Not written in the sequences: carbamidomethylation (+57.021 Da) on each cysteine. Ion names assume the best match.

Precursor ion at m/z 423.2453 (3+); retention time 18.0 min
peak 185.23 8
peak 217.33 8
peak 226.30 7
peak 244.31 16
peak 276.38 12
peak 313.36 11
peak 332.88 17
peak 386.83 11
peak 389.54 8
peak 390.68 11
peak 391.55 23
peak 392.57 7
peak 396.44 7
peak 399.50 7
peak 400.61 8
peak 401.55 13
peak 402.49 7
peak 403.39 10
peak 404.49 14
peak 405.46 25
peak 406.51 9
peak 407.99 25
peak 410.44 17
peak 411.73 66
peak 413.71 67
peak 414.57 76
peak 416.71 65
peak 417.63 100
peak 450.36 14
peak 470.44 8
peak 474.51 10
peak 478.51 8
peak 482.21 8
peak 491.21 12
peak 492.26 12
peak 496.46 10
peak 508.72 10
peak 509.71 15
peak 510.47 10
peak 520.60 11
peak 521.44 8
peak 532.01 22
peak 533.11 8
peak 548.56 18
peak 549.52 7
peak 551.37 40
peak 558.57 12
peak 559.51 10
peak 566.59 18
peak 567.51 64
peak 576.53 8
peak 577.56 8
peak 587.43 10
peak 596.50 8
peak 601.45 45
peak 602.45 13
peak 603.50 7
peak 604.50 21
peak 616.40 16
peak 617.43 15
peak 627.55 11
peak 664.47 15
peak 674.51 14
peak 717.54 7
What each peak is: y2 +CK(+6.02) at 313.36, y3 +H at 450.36, y4 +T at 551.37, y5 +L at 664.47, y5 2+ at 332.88, y6 2+ +L at 389.54, y9 2+ +VDA at 532.01, y10 2+ +A at 567.51, b6 at 604.50, b7 +L at 717.54, b9 2+ +TH at 478.51, b10 2+ or y10-H2O 2+ at 558.57, prec-H2O 3+ at 417.63
Call: K(+6.02)AVDALLTHCK(+6.02)
Match probability: 99%
Mods: a heavy SILAC label on K1 and a heavy SILAC label on K11
Elemental formula: C42[13C]12H94N16O16S
Calculated mass: 1266.7157 Da
Precursor mass error: -1.3 ppm
Share of listed intensity explained: 29%
Cleavages seen: 7 of 10
Source protein: Ribosomal L1 domain-containing protein 1 (RSL1D1, O76021)
Organism: Homo sapiens
Measured neutral mass: 1266.714 Da
Order not shown by the fragments: V3-A5, C10-K11

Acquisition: The sample was taken from Homo sapiens. Enzyme: trypsin. The instrument was LTQ Orbitrap Velos, and the fragmentation method was CID. The fragment scans are low resolution (about ±0.5 m/z).